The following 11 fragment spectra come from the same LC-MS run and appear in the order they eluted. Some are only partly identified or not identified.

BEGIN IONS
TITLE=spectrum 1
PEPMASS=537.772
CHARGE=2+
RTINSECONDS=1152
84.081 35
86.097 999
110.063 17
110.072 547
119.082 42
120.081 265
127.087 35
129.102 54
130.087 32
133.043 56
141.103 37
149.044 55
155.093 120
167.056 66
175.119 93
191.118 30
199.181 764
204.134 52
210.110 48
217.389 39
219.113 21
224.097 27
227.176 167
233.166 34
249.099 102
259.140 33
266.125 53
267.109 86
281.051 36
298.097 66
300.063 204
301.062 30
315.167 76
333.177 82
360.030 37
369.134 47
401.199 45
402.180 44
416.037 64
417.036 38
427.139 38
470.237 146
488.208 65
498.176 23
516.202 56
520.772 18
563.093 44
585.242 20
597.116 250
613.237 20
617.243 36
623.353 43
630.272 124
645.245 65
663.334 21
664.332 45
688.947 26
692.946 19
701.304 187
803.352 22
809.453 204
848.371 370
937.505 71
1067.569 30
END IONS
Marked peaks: 84.081 = imm. K-NH3, 86.097 = imm. L/I, 110.072 = imm. H, 120.081 = imm. F, 129.102 = y(1)-H2O, 130.087 = y(1)-NH3, 133.043 = imm. C(cam), 191.118 = int FA-CO, 199.181 = a(2), 219.113 = int FA, 227.176 = b(2), 298.097 = int C[+57.0215]H, 315.167 = y(2)-H2O, 333.177 = y(2), 369.134 = int AC[+57.0215]H, 470.237 = y(3), 516.202 = int FAC[+57.0215]H, 613.237 = y(4)-NH3, 630.272 = y(4), 701.304 = y(5), 848.371 = y(6)
Plausible peptides:
1. LIFAC[+57.0215]HE[+57.0215]K - 75%

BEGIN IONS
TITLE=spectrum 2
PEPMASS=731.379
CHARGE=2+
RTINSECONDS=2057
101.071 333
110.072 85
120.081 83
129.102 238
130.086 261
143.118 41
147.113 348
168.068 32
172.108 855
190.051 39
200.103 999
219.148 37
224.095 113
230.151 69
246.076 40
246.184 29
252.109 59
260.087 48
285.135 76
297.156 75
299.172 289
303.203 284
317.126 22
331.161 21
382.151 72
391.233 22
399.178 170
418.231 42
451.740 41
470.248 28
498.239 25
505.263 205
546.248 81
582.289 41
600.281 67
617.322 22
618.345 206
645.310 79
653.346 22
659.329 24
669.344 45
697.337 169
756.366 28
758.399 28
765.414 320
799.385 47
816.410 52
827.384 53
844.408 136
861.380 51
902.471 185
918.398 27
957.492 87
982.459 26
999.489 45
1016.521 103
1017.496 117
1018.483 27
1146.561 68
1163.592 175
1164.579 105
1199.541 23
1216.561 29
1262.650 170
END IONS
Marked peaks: 101.071 = a(1), 110.072 = imm. H, 120.081 = imm. F, 129.102 = y(1)-H2O, 130.086 = y(1)-NH3, 147.113 = y(1), 172.108 = a(2), 200.103 = b(2), 246.184 = y(2), 252.109 = int NH, 260.087 = int SDG, 285.135 = int HF, 299.172 = b(3), 303.203 = y(3), 399.178 = int FNH, 418.231 = y(4), 451.740 = y(8)++, 470.248 = b(8)-H2O++, 505.263 = y(5), 546.248 = int FNHF, 582.289 = y(10)++, 600.281 = b(11)-NH3++, 618.345 = y(6), 669.344 = a(6), 697.337 = b(6), 765.414 = y(7), 816.410 = a(7), 827.384 = b(7)-NH3, 844.408 = b(7), 902.471 = y(8), 957.492 = b(8), 999.489 = y(9)-NH3, 1016.521 = y(9), 1146.561 = y(10)-NH3, 1163.592 = y(10), 1199.541 = b(11)-NH3, 1216.561 = b(11), 1262.650 = y(11)
Plausible peptides:
1. [+57.0215]-AAVFNHFISDGVK - 75%

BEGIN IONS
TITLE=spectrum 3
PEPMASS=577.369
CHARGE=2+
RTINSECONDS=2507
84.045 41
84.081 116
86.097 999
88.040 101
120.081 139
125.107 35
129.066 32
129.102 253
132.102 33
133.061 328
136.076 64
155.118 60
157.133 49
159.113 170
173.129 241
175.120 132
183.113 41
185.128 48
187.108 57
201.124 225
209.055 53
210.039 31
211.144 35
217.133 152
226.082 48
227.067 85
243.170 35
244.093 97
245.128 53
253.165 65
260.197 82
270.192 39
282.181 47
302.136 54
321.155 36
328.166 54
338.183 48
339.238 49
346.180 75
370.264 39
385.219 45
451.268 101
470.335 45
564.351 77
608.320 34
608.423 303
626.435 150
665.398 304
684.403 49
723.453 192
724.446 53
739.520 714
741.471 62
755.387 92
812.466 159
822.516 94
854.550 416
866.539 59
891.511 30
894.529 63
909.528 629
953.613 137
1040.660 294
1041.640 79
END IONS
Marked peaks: 84.081 = imm. K-NH3, 86.097 = imm. L/I, 88.040 = imm. D, 132.102 = y(1), 159.113 = int SV-CO, 173.129 = a(2), 183.113 = b(2)-H2O, 187.108 = int SV, 201.124 = b(2), 211.144 = int PL, 243.170 = y(2)-NH3, 260.197 = y(2), 270.192 = int LR, 282.181 = b(3)-H2O, 302.136 = int SVD, 339.238 = int PLK, 370.264 = y(6)++, 385.219 = int DLR, 470.335 = y(4), 626.435 = y(5), 684.403 = b(6), 739.520 = y(6), 854.550 = y(7), 953.613 = y(8)
Plausible peptides:
1. LSVDLRPLKI - 99%
Modifications: none | Cleavages seen: 7 of 9 | Termini: one end was not made by the enzyme | Order not fixed by the main ion series: L1-S2, P7-L8

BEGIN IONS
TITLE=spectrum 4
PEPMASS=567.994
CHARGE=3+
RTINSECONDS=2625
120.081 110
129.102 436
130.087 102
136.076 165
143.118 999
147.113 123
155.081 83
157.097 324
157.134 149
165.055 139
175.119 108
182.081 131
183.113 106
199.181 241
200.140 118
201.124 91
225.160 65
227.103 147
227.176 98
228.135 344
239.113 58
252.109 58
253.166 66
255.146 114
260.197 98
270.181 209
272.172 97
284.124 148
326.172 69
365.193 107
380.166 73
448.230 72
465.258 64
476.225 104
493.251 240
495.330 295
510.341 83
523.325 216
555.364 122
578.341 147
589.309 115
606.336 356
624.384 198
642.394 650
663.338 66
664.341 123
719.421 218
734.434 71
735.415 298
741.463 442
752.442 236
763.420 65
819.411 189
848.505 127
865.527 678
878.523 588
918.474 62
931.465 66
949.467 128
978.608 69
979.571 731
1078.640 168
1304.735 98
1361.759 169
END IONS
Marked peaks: 143.118 = a(1), 155.081 = int GP, 175.119 = y(1), 183.113 = int VT-H2O, 199.181 = int LL-CO, 200.140 = a(2), 201.124 = int VT, 227.103 = int PE, 227.176 = int LL, 228.135 = b(2), 239.113 = int TH, 255.146 = y(2)-NH3, 272.172 = y(2), 284.124 = int GPE, 326.172 = int PEV, 555.364 = y(5), 624.384 = y(6)-H2O, 642.394 = y(6), 741.463 = y(7), 878.523 = y(8), 979.571 = y(9), 1078.640 = y(10), 1304.735 = y(12), 1361.759 = y(13)
Plausible peptides:
1. [+57.0215]-LGLGPEVTHVSGLLPR - 70%

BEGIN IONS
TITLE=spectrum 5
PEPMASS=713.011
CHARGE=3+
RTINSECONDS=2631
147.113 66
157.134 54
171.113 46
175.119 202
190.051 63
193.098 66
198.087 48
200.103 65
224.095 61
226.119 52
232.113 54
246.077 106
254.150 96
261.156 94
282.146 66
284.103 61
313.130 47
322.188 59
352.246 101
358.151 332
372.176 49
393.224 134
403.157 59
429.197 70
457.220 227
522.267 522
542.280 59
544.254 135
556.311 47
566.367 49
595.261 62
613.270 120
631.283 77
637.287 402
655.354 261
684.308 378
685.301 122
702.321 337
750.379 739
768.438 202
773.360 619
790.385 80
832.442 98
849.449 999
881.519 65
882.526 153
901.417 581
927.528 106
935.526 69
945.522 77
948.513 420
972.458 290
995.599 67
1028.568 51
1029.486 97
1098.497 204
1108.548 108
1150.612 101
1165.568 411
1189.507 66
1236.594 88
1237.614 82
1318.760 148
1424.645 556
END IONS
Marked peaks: 175.119 = y(1), 193.098 = a(1), 200.103 = int AQ, 322.188 = y(2), 358.151 = b(2), 393.224 = y(3), 429.197 = int LDEA, 457.220 = b(3), 522.267 = y(4), 544.254 = b(4), 595.261 = b(11)++, 613.270 = b(5)-H2O, 631.283 = b(5), 684.308 = b(6)-H2O, 702.321 = b(6), 750.379 = y(6), 773.360 = b(7), 849.449 = y(7), 901.417 = b(8), 948.513 = y(8), 972.458 = b(9), 1029.486 = b(10), 1108.548 = y(9), 1165.568 = y(10), 1189.507 = b(11), 1236.594 = y(11)
Plausible peptides:
1. [+57.0215]-YHVSSAAQAGC[+57.0215]VVLDEAFR - 60%
2. YH[+57.0215]VSSAAQAGC[+57.0215]VVLDEAFR - 10%

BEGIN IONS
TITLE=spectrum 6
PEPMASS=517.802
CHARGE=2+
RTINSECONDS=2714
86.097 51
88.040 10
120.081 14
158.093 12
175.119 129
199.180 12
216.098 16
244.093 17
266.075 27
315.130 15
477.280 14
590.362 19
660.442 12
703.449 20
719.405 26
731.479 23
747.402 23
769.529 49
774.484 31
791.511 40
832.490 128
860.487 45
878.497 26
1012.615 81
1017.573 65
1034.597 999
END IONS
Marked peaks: 86.097 = imm. L/I, 158.093 = y(1)-NH3, 175.119 = y(1), 266.075 = b(2), 719.405 = a(7), 747.402 = b(7), 769.529 = y(7), 832.490 = a(8), 860.487 = b(8), 1034.597 = prec
Plausible peptides:
1. NEALIALLR and a sodium ion in place of a proton (+21.982 Da), position not fixed by the fragments - 40%

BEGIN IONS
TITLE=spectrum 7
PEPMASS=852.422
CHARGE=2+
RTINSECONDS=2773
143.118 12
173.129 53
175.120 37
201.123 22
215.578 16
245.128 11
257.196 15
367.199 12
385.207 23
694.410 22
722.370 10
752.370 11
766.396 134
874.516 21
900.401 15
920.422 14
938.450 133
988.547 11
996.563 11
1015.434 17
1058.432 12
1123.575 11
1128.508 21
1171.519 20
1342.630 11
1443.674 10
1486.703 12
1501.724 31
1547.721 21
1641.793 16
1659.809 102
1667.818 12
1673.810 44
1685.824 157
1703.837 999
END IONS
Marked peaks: 173.129 = a(2), 175.120 = y(1), 201.123 = b(2), 245.128 = y(2)-NH3, 385.207 = b(4)-H2O, 752.370 = y(12)++, 766.396 = b(7), 938.450 = y(7), 1058.432 = y(8)-NH3, 1171.519 = y(9)-NH3, 1486.703 = y(12)-NH3, 1703.837 = prec
Plausible peptides:
1. SITTIIDTFHQYSR and a sodium ion in place of a proton (+21.982 Da), position not fixed by the fragments - 40%

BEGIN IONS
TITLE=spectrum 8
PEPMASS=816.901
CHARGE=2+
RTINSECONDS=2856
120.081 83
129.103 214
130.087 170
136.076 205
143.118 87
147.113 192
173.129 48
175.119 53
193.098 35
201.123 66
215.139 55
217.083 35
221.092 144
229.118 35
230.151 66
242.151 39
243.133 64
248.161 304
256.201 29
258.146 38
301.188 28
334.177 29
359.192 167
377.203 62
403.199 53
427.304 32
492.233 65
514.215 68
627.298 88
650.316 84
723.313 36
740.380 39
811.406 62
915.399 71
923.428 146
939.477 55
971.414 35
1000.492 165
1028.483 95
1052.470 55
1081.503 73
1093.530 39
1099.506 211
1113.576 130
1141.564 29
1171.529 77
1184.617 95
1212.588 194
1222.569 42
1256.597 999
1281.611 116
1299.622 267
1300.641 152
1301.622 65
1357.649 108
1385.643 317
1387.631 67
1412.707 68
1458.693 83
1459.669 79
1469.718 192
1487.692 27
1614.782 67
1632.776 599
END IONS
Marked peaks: 129.103 = y(1)-H2O, 130.087 = y(1)-NH3, 136.076 = imm. Y, 147.113 = y(1), 173.129 = int IS-CO, 193.098 = a(2), 201.123 = int IS, 221.092 = b(2), 230.151 = y(2)-H2O, 248.161 = y(2), 258.146 = int GIS, 334.177 = b(3), 359.192 = y(3)-H2O, 377.203 = y(3), 403.199 = b(4)-H2O, 514.215 = y(4), 627.298 = y(5), 650.316 = y(11)++, 740.380 = y(6), 939.477 = y(8), 1081.503 = y(9)-H2O, 1099.506 = y(9), 1212.588 = y(10), 1256.597 = b(11), 1281.611 = y(11)-H2O, 1299.622 = y(11), 1357.649 = a(12), 1385.643 = b(12), 1412.707 = y(12), 1469.718 = y(13)
Plausible peptides:
1. YGISLC[+57.0215]QAILDETK, carrying a sodium ion in place of a proton (+21.982 Da) at an undetermined site - 90%

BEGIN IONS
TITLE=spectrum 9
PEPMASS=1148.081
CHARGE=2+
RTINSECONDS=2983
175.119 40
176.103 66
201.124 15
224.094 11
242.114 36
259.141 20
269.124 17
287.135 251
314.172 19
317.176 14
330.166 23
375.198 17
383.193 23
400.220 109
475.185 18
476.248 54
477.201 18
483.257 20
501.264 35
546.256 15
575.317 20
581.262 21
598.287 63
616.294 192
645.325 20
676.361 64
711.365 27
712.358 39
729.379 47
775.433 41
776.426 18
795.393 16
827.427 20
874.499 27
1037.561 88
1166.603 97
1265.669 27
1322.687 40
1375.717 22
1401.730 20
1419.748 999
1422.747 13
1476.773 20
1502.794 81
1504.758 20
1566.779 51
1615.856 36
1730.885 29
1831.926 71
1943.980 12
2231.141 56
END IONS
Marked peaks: 175.119 = y(1), 201.124 = int VT, 259.141 = a(2), 269.124 = b(2)-H2O, 287.135 = b(2), 330.166 = int LTD, 375.198 = y(3), 383.193 = b(3)-NH3, 400.220 = b(3), 476.248 = y(4), 477.201 = int TDLM[+15.9949], 483.257 = b(4)-H2O, 501.264 = b(4), 546.256 = int PGVEY, 575.317 = y(5), 598.287 = b(5)-H2O, 616.294 = b(5), 645.325 = int PGVEYV, 676.361 = y(6), 711.365 = b(6)-H2O, 712.358 = b(6)-NH3, 729.379 = b(6), 775.433 = y(7), 874.499 = y(8), 1037.561 = y(9), 1166.603 = y(10), 1265.669 = y(11), 1322.687 = y(12), 1401.730 = y(13)-H2O, 1419.748 = y(13), 1502.794 = y(14)-CH4SO, 1566.779 = y(14), 1730.885 = y(16)-CH4SO
Plausible peptides:
1. [+57.0215]-TQLTDLM[+15.9949]PGVEYVVTVTAER - 65%

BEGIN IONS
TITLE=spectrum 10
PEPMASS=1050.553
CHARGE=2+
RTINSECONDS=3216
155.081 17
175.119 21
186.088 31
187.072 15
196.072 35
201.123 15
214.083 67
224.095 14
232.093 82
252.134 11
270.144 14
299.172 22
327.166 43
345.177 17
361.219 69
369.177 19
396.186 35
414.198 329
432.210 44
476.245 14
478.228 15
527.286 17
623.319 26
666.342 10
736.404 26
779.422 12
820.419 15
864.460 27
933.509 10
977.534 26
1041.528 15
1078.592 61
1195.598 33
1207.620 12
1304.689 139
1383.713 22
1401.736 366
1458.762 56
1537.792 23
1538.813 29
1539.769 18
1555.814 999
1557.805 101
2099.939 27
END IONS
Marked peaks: 155.081 = int PG, 175.119 = y(1), 201.123 = int SI, 214.083 = b(2)-H2O, 232.093 = b(2), 252.134 = int PGP, 327.166 = b(3)-H2O, 345.177 = b(3), 361.219 = y(3), 414.198 = b(4)-H2O, 432.210 = b(4), 476.245 = y(4), 478.228 = int PGPPE, 527.286 = b(5)-H2O, 623.319 = y(5), 666.342 = int PPETLQ, 736.404 = y(6), 864.460 = y(7), 977.534 = y(8), 1078.592 = y(9), 1207.620 = y(10), 1304.689 = y(11), 1383.713 = y(12)-H2O, 1401.736 = y(12), 1458.762 = y(13), 1537.792 = y(14)-H2O, 1555.814 = y(14)
Plausible peptides:
1. [+57.0215]-SSISIPGPPETLQIFDVSR - 70%

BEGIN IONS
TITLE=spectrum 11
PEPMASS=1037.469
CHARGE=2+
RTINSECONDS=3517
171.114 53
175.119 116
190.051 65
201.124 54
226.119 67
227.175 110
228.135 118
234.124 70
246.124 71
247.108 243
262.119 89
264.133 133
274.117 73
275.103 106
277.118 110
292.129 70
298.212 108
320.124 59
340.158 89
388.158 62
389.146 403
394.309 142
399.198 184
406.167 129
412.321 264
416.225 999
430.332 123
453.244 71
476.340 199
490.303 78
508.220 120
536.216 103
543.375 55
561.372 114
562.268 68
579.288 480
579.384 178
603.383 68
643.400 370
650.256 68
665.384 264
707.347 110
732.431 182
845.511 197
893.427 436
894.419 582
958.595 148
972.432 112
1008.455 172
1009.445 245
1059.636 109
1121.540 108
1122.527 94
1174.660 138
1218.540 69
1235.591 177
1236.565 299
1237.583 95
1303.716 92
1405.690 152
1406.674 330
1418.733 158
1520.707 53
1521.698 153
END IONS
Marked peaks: 171.114 = int GL, 175.119 = y(1), 234.124 = int NF-CO, 262.119 = int NF, 264.133 = a(2), 274.117 = b(2)-H2O, 275.103 = b(2)-NH3, 292.129 = b(2), 320.124 = int FDG, 388.158 = b(3)-H2O, 389.146 = b(3)-NH3, 399.198 = y(4)-NH3, 416.225 = y(4), 536.216 = b(4)-NH3, 562.268 = y(5)-NH3, 579.288 = y(5), 650.256 = b(5)-H2O, 707.347 = y(6), 893.427 = y(7), 1008.455 = y(8), 1121.540 = y(9), 1236.565 = y(10), 1406.674 = y(12), 1521.698 = y(13)
Plausible peptides:
1. QYNFDGLN[+0.9840]LDWQYPGSR - 95%
Modifications: deamidation on N8 | Cleavages seen: 11 of 16 | Order not fixed by the main ion series: Q1-Y2, N3-F4, G6-L7, P14-S16

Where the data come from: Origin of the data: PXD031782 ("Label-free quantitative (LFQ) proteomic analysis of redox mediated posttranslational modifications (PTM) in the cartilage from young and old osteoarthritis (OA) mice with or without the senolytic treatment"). The sample under study is from Mus musculus. The study asks whether intra-articular senolytic treatment (UBX0101, a p53/MDM2 interaction inhibitor) changes oxidative post-translational modifications (advanced glycation and lipoxidation end products) and protein abundance in knee joint cartilage of young and aged mice with surgically induced osteoarthritis. Young (10 week) and aged (19 month) male mice received anterior cruciate ligament transection and then vehicle or UBX0101 injections, and cartilage proteins were analysed by label-free proteomics. Recorded for this sample: strain: C57BL/6; material: knee joint cartilage; health: osteoarthritis (anterior cruciate ligament transection). The protein sample was treated with trypsin for digestion. Tandem mass spectra were obtained on Q Exactive HF.